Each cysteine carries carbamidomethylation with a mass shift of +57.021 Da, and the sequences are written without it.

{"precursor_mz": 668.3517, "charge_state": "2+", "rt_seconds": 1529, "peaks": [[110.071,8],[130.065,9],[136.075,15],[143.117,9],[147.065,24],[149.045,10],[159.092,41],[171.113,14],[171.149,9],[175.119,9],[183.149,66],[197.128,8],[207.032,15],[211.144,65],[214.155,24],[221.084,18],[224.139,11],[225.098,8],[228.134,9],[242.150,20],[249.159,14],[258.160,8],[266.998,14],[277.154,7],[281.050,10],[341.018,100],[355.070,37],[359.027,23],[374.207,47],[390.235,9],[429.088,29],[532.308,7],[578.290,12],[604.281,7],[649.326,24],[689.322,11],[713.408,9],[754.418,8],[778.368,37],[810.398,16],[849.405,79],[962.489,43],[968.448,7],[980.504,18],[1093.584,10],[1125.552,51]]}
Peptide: PLYIAEATSTGGR
Posterior probability: 0.99
Could also be: none
Precursor error: +4.4 ppm
Matched intensity: 46%
Bond coverage: 7 of 12
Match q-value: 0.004
Observed mass: 1334.689 Da
Cleavage: one end was not made by the enzyme
Order taken from the database: P1-L2, T8-G12
Ion assignments: {"175.12": "y1", "578.29": "y6", "649.33": "y7", "778.37": "y8", "849.41": "y9", "962.49": "y10", "1125.55": "y11", "211.14": "b2", "374.21": "b3", "183.15": "a2", "249.16": "internal LY-CO", "277.15": "internal LY", "390.24": "internal LYI", "136.08": "Y immonium"}

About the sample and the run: Experimental condition: material: biological traces on historical clothing; extract: SDS-PAGE single band, trypsin digest. The peptides come from proteins digested with trypsin. Acquired on Orbitrap Astral.